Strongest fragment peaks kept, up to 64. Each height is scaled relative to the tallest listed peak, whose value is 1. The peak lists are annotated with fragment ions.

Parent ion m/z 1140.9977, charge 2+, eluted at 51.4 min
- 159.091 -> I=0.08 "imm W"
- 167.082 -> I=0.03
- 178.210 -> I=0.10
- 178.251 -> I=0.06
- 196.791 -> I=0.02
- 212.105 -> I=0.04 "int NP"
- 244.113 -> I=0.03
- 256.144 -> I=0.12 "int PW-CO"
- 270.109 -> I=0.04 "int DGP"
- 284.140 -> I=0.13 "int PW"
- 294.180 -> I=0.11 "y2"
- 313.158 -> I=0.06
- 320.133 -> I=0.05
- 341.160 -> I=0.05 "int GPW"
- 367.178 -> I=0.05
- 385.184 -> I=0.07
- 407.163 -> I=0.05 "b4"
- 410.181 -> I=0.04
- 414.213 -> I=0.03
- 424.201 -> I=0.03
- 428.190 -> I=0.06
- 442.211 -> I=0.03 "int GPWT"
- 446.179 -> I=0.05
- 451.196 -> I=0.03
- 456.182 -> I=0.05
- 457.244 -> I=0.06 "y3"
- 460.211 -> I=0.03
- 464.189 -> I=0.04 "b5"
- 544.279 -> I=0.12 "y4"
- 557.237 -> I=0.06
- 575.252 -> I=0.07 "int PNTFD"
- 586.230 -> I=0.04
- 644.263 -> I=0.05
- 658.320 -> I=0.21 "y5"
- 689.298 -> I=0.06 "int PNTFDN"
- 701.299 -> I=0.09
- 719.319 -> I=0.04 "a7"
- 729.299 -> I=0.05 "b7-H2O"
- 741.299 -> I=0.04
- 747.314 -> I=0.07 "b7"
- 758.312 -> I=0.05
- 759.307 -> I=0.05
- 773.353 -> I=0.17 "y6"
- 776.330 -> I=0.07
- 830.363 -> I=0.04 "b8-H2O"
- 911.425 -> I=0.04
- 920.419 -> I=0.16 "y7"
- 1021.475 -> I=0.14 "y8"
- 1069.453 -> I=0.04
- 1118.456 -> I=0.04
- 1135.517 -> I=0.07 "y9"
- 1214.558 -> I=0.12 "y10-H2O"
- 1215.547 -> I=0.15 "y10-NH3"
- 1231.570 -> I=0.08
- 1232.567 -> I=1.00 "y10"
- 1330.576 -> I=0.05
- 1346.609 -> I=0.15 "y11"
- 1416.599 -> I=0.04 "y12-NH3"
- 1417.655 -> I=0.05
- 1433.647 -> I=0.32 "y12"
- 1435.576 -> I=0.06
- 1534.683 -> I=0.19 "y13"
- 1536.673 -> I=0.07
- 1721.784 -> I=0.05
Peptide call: SGFDGPWTSNPNTFDNSYFK
Estimated confidence: 0.99
Modified residues: none
Mass error: +2.1 ppm
Bond coverage: 14 of 19

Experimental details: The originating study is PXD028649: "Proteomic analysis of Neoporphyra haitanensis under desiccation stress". Source species: Pyropia haitanensis. Conditions of this sample: material: thalli; treatment: desiccation to 5% relative water content. For digestion, trypsin was used. Run on Orbitrap Fusion Lumos, fragmented with HCD.